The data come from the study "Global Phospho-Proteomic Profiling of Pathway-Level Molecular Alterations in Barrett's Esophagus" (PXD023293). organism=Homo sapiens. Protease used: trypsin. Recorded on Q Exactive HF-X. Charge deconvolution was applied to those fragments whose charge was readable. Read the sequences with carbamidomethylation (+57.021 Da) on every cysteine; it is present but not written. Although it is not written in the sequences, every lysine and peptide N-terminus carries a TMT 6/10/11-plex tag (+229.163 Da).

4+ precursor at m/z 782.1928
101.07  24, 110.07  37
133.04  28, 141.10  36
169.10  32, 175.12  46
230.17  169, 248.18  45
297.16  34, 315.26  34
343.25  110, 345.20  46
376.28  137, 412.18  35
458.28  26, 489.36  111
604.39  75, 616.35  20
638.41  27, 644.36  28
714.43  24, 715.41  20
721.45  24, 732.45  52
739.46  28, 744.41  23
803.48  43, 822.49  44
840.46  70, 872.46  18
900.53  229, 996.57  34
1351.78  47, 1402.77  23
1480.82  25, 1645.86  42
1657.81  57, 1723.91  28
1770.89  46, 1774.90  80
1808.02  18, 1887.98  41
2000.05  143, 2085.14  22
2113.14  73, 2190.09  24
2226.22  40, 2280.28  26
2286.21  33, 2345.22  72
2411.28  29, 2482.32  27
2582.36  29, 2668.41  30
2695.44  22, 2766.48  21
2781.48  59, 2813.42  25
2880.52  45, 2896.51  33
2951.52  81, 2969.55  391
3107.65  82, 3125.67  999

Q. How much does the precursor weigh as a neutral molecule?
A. The value is 3124.742 Da, the product of (m/z − 1.00728) and 4.

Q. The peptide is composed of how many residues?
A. It has 21 residues.

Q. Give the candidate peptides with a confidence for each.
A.
1) LPPTTTCQQQKEELLPAQDIK - 99%

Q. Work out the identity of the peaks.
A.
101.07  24 immonium Q, 110.07  37 unknown
133.04  28 immonium C(cam), 141.10  36 unknown
169.10  32 unknown, 175.12  46 unknown
230.17  169 whole tag, 248.18  45 unknown
297.16  34 internal PAQ, 315.26  34 a1
343.25  110 b1, 345.20  46 unknown
376.28  137 y1, 412.18  35 internal PAQD
458.28  26 unknown, 489.36  111 y2
604.39  75 y3, 616.35  20 internal KEE
638.41  27 b4, 644.36  28 unknown
714.43  24 y4-H2O, 715.41  20 y4-NH3
721.45  24 b5-H2O, 732.45  52 y4
739.46  28 b5, 744.41  23 internal QKEE
803.48  43 y5, 822.49  44 b6-H2O
840.46  70 unknown, 872.46  18 unknown
900.53  229 y6, 996.57  34 unknown
1351.78  47 unknown, 1402.77  23 unknown
1480.82  25 unknown, 1645.86  42 unknown
1657.81  57 unknown, 1723.91  28 unknown
1770.89  46 unknown, 1774.90  80 unknown
1808.02  18 unknown, 1887.98  41 unknown
2000.05  143 b13, 2085.14  22 a14
2113.14  73 b14, 2190.09  24 unknown
2226.22  40 b15, 2280.28  26 unknown
2286.21  33 unknown, 2345.22  72 unknown
2411.28  29 unknown, 2482.32  27 unknown
2582.36  29 unknown, 2668.41  30 unknown
2695.44  22 unknown, 2766.48  21 y20-NH3
2781.48  59 unknown, 2813.42  25 unknown
2880.52  45 unknown, 2896.51  33 unknown
2951.52  81 unknown, 2969.55  391 unknown
3107.65  82 unknown, 3125.67  999 unknown

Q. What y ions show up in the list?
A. y1, y2, y3, y4, y5 and y6.